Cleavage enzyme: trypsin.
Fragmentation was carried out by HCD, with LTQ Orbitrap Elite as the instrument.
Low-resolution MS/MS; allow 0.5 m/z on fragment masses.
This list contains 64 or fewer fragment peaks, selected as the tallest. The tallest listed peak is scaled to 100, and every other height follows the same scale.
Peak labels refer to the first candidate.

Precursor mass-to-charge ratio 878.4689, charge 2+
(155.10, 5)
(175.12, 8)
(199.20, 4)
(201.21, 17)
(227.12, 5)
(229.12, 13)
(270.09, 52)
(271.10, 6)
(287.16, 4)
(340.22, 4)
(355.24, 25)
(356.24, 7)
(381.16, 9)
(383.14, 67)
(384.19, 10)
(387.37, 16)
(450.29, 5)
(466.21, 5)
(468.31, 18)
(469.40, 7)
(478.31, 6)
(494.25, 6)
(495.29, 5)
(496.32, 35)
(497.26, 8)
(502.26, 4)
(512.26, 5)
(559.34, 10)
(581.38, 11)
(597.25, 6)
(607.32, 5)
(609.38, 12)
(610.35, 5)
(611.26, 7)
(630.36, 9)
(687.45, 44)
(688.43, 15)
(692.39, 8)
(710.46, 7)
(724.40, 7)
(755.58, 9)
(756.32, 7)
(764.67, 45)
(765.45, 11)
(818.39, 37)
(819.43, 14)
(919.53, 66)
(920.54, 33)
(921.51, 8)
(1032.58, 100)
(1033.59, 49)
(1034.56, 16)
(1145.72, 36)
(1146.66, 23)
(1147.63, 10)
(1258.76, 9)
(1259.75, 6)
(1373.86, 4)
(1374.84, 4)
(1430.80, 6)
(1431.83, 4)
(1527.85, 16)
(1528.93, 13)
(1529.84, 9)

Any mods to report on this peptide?
No, there is none to report.

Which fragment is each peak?
175.12 y1, 201.21 a2, 229.12 b2, 355.24 a4, 383.14 b4, 384.19 b4 13C, 387.37 y3, 502.26 y4, 559.34 y5, 611.26 b6, 630.36 y6, 687.45 y7, 688.43 y7 13C, 724.40 b7, 755.58 y15-18^2+, 764.67 y15^2+, 818.39 y8, 819.43 y8 13C, 919.53 y9, 920.54 y9 13C, 1032.58 y10, 1033.59 y10 13C, 1145.72 y11, 1146.66 y11 13C, 1258.76 y12, 1259.75 y12 13C, 1373.86 y13, 1374.84 y13 13C, 1430.80 y14, 1431.83 y14 13C, 1527.85 y15, 1528.93 y15 13C

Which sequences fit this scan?
VEPGDLILTMGAGDIVR - high, 99%

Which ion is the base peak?
m/z 1032.58 is identified as y10, representing the last 10 residues (LTMGAGDIVR), charge 1+.

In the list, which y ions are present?
y1, y3, y4, y5, y6, y7, y8, y9, y10, y11, y12, y13, y14 and y15.